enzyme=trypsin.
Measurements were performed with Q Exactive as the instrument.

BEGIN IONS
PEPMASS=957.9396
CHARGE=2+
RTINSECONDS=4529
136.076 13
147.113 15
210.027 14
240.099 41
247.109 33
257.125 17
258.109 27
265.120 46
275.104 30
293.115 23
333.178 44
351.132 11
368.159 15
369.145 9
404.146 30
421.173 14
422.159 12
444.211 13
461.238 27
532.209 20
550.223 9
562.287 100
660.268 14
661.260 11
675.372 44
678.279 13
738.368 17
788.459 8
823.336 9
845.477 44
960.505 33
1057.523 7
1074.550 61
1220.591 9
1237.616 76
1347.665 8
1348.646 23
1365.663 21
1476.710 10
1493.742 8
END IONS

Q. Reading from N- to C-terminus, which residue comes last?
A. Lysine, K.

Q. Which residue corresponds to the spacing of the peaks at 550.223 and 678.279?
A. The interval measures 128.056 and matches glutamine (Q), residue mass 128.059.

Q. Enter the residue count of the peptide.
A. Length: 16 residues.

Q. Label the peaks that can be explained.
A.
ion	m/z
imm(Y)	136.076
y1	147.113
int(EQ-H2O)	240.099
int(QQ)	257.125
int(EQ)	258.109
a2	265.120
b2-H2O	275.104
b2	293.115
y3	333.178
b3-H2O	404.146
int(YEQ)	421.173
b3	422.159
y4-NH3	444.211
y4	461.238
b4-H2O	532.209
b4	550.223
y5	562.287
b5-H2O	660.268
b5-NH3	661.260
y6	675.372
b5	678.279
y13-H2O^2	738.368
y7	788.459
b6-H2O	823.336
y8	845.477
y9	960.505
y10-NH3	1057.523
y10	1074.550
y11-NH3	1220.591
y11	1237.616
y12-H2O	1347.665
y12-NH3	1348.646
y12	1365.663
y13-NH3	1476.710
y13	1493.742

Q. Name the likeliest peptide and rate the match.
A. EYEQQYNDGLITQGEK
Confidence in the match: 99%

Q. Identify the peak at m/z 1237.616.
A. At m/z 1237.616 the ion is y11, which denotes the last 11 residues (YNDGLITQGEK), charge 1+.

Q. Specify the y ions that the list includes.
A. y1, y3, y4, y5, y6, y7, y8, y9, y10, y11, y12 and y13.

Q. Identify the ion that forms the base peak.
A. mz=562.287; ion=y5; description=the last 5 residues (TQGEK), charge 1+